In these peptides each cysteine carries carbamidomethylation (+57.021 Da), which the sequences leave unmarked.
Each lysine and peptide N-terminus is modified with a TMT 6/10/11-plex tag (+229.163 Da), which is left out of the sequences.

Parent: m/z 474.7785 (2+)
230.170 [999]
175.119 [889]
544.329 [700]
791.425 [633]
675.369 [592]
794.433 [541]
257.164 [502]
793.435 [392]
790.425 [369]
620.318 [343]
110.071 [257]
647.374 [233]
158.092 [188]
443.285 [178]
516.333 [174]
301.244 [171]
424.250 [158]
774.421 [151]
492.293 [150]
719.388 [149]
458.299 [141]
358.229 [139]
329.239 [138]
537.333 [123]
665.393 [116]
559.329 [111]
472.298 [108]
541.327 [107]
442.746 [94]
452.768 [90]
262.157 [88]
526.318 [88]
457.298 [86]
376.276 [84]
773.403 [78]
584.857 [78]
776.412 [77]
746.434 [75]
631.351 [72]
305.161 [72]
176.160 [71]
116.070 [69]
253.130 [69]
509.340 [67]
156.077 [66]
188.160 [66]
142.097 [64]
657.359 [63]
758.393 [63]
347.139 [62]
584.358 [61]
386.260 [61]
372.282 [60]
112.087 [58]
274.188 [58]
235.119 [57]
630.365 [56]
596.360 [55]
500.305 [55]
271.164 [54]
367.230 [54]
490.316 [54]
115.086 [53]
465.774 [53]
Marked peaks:
ion	m/z
y1	175.119
y2	274.188
y6	620.318
b1	329.239
b2	386.260
b3	443.285
b4	544.329
b5	675.369
y1-NH3	158.092
y2-NH3	257.164
b4-H2O	526.318
b5-H2O	657.359
a1	301.244
a4	516.333
a5	647.374
parent-H2O++	465.774
int GGTM	347.139
imm(R-NH3)	112.087
cleaved tag	230.170
Best match: VGGTMVR, 0.98
Mods: only the fixed ones | Molecular formula: C37[13C]4H74N11[15N]O11S | Monoisotopic mass: 947.5425 Da | Precursor mass error: -0.1 ppm | Intensity explained: 50% | Cleavages seen: 6 of 6 | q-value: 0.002 | Precursor neutral mass: 947.542 Da | Peptide ends: one end was not made by the enzyme | Residues whose order the peaks leave open: none

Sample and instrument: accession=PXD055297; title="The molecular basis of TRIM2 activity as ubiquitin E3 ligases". The study's record names Homo sapiens and Mus musculus. The enzyme used for digestion was trypsin. These are HCD spectra.